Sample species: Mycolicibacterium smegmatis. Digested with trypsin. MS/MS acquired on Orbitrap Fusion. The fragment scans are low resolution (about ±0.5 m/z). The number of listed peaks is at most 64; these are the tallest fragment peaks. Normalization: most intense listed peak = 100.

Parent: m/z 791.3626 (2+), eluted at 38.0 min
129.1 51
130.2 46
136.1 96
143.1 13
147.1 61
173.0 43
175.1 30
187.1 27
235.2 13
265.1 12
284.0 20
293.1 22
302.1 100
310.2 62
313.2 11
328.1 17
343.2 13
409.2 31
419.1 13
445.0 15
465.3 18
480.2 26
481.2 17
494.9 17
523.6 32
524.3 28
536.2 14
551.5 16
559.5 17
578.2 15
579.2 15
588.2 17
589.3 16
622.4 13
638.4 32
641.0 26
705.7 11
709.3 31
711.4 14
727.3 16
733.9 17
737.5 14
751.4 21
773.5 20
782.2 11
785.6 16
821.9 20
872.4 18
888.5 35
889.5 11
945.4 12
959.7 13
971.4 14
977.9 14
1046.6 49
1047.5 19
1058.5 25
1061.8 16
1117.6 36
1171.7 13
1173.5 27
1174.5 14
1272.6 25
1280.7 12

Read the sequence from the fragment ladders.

The precursor, m/z 791.3626 with charge state 2+, has neutral mass 1580.711 Da.

y series, read from the C-terminus, starting from water plus a proton (19.018):
y1 147.1: +128.1 = K/Q
y2 310.2: +163.1 = Y
y3 409.2: +99.0 = V
y4 524.3: +115.1 = D
y6 751.4: +227.1 = possibly A + R, or K/Q + V, or L/I + N (order not shown)
y7 888.5: +137.1 = H
y9 1046.6: +158.1 = possibly A + S, or G + T (order not shown)
y10 1117.6: +71.0 = A
y11 1280.7: +163.1 = Y
Last y ion to MH+: 301.0 = possibly D + W (order not shown)

The b-ion series, read from the N-terminus, with a start of 1.007 (one proton):
b2 173.0: +172.0 = possibly A + T, or D + G (order not shown)
b3 302.1: +129.1 = E
b4 465.3: +163.2 = Y
b5 536.2: +70.9 = A
b? 945.4: +409.2 = a gap, not read here
b? 1058.5: +113.1 = L/I
b? 1173.5: +115.0 = D
b? 1272.6: +99.1 = V
Delta (MH+ - H2O - last b): 291.1 = possibly C(+57.02) + M, or K/Q + Y (order not shown)

Between the cleavages of b 945.4 and y 751.4, by the precursor mass: 114.1 = N

Combined: {172.0}EYA{158.1}HNLDVY(K/Q). These steps give only the mass of each gap. Any L could be I.

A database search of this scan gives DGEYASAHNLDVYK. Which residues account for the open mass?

The gap of 172.0 is DG, calculated 172.048.
The gap of 158.1 is SA, calculated 158.069.
Calculated mass 1580.711 Da; observed 1580.711 Da.

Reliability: 99%
Matched peaks:
147.1  y1
310.2  y2
409.2  y3
524.3  y4
751.4  y6
888.5  y7
445.0  y7²⁺
480.2  y8²⁺
1046.6  y9
523.6  y9²⁺
1117.6  y10
559.5  y10²⁺
1280.7  y11
641.0  y11²⁺
733.9  y13²⁺
173.0  b2
302.1  b3
465.3  b4
536.2  b5
945.4  b9
1058.5  b10
1173.5  b11
1272.6  b12
129.1  y1-H2O
293.1  y2-NH3
284.0  b3-H2O
136.1  Imm-Y
889.5  y7+i
1047.5  y9+i
1174.5  b11+i